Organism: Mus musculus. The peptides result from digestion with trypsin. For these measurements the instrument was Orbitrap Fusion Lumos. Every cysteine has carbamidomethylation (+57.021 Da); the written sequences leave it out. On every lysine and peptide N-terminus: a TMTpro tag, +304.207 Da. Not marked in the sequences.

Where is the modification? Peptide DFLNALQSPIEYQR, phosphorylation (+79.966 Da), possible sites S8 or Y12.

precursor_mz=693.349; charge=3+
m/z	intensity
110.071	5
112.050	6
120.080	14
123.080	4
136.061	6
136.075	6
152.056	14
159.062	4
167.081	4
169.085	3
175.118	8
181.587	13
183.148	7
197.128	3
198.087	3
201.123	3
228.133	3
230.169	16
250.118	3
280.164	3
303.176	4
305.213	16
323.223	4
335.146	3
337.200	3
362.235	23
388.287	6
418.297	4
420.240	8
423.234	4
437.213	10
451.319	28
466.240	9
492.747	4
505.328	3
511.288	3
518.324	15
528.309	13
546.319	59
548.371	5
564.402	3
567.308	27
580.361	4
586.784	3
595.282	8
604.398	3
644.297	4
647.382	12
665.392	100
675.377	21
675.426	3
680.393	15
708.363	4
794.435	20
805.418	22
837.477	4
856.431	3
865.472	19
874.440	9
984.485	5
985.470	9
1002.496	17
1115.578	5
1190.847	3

Position of the modification: S8. Written out: DFLNALQS[Phospho]PIEYQR. There is a fit between y_3 at 466.240, y_4 at 595.282 and y_6 at 805.418 and S8, and none between y_3 at 466.240, y_4 at 595.282 and y_6 at 805.418 and Y12.

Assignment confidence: 99%
Fragment matches: b_2 (567.308), y_6 (805.418), b_4 (794.435), b_5 (865.472), y_8-98 (1002.496), cleaved tag (305.213), b_3 (680.393), F immonium (120.080), y_3 (466.240), y_7-98 (874.440), y_1 (175.118), y_4 (595.282), b_1 (420.240), Y immonium (136.075), y_9-98 (1115.578), y_2 (303.176), a_5 (837.477), y_5 (708.363)